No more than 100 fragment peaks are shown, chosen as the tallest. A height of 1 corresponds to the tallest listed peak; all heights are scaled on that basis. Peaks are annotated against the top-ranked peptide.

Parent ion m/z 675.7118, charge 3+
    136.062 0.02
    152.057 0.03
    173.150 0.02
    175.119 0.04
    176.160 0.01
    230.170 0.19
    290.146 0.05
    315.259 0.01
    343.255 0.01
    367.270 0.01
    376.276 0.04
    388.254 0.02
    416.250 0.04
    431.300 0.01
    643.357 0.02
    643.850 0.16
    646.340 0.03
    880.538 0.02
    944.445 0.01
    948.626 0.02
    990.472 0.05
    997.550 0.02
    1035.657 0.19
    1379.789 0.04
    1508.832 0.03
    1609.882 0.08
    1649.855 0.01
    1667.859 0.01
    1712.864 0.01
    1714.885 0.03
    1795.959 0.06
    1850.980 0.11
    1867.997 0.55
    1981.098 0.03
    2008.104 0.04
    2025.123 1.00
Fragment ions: y1 (376.276); y2 2+ (367.270); y3 2+ (431.300); y4 (948.626); y5 (1035.657); y8 (1379.789); y9 (1508.832); y10 (1609.882); b1 (416.250); b3 (646.340); b6 (990.472); b10 (1649.855); a1 (388.254); prec (2025.123); whole tag (230.170)
Candidates, best first: {"[TMT6plex]-WTETQDSSQK[TMT6plex]K[TMT6plex]": 0.99}
Molecular formula: C80[13C]12H148N19[15N]3O28
Precursor error: -0.6 ppm
Bonds covered: 8 of 10
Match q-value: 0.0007
Taxon: Homo sapiens
Observed mass: 2024.114 Da

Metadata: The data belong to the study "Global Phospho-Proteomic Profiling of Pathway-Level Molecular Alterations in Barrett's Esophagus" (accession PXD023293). The sample material stems from Homo sapiens. The sample: material: esophageal biopsy; multiplexed: Barrett's esophagus, paired adjacent normal and non-Barrett's control biopsies. The peptides result from digestion with trypsin. MS/MS acquired on Q Exactive HF-X. Where isotope peaks gave a fragment's charge, it was converted to its singly charged m/z.